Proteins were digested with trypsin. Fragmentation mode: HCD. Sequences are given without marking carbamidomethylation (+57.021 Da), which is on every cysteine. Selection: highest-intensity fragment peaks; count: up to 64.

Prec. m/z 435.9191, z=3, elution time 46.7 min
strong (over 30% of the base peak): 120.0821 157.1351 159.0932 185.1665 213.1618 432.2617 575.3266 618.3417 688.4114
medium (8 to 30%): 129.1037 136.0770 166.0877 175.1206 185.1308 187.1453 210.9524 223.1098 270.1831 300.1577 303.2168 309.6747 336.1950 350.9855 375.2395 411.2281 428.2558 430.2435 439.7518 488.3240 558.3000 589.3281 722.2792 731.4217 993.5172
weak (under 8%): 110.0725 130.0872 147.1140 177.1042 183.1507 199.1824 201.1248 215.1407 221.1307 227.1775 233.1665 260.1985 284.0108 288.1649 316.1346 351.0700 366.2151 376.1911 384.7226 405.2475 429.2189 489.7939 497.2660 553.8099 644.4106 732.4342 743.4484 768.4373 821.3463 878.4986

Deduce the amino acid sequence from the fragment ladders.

Precursor record: m/z 435.9191 | charge 3+ | neutral mass 1304.735 Da.

Series: y; read from: C-terminus; start: water plus a proton (19.018):
y1 175.1206: +156.1028 = R
y2 303.2168: +128.0962 = K
y3 432.2617: +129.0449 = E
y4 618.3417: +186.0800 = W
y5 731.4217: +113.0800 = L/I
y6 878.4986: +147.0769 = F
y7 993.5172: +115.0186 = D
Remaining mass between the last y ion and MH+: 312.23 = an unresolved gap

Series: b; read from: N-terminus; start: a proton (1.007):
b 428.2558: +427.2485 = an unresolved gap
b 575.3266: +147.0708 = F
b 688.4114: +113.0848 = L/I

From these steps alone: <312.23>DFLWEKR. Mass does not tell L from I, so L stands for either.

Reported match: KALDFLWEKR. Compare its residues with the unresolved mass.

KAL accounts for the 312.23 gap (calc. 312.216).
Its calculated mass is 1304.724 Da, and the precursor gives 1304.735.

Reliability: 99%
Annotated peaks:
- 120.08: F immonium
- 157.14: internal AL-28
- 159.09: W immonium
- 175.12: y1
- 185.13: internal AL
- 288.16: b5(2+)
- 300.16: internal ALD
- 303.22: y2
- 309.67: y4(2+)
- 316.13: internal WE
- 336.20: b6-17(2+)
- 366.22: y5(2+)
- 376.19: internal LDF
- 411.23: b4-17
- 428.26: b4
- 429.22: internal LWE
- 430.24: prec-17(3+)
- 432.26: y3
- 439.75: y6(2+)
- 497.27: y7(2+)
- 553.81: y8(2+)
- 558.30: b5-17
- 575.33: b5
- 589.33: y9(2+)
- 618.34: y4
- 688.41: b6
- 731.42: y5
- 878.50: y6
- 993.52: y7